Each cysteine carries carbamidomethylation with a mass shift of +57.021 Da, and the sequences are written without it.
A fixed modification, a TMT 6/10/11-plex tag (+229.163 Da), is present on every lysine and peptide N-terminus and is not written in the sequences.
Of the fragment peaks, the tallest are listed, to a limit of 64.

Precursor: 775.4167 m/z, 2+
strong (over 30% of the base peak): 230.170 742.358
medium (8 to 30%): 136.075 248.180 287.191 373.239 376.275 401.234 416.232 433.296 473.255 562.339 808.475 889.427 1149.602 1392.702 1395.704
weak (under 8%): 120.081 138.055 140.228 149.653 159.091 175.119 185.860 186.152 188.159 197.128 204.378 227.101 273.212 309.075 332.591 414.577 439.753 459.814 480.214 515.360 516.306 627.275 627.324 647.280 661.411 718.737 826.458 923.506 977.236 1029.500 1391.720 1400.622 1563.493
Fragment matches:
* 376.28 = y(1) +K
* 433.30 = y(2) +G
* 562.34 = y(3) +E
* 661.41 = y(4) +V
* 808.48 = y(5) +F
* 923.51 = y(6) +D
* 1149.60 = y(8) +PE
* 287.19 = b(1) +G
* 401.23 = b(2) +N
* 627.32 = b(4) +PE
* 742.36 = b(5) +D
* 889.43 = b(6) +F
* 373.24 = a(2)
* 227.10 = internal-PE
* 120.08 = imm F
* 230.17 = intact tag
Top hit: GNPEDFVEGK
Match confidence: firm, 99%
Calculated mass: 1548.8190 Da
Precursor mass error: -0.1 ppm
Explained intensity: 62%
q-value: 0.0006
Protein's organism: Homo sapiens
Observed mass: 1548.819 Da
Residues whose order the peaks leave open: P3-E4

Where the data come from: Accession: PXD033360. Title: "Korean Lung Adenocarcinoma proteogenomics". Species of origin: Homo sapiens. Sample conditions: material: lung tissue; clinical group: never-smoker lung adenocarcinoma without EGFR or ALK alteration; extract: tryptic peptides, high-pH reversed-phase fraction, global proteome; fraction: 22. Proteins were subjected to digestion with trypsin. Acquisition details: instrument Q Exactive, fragmentation HCD.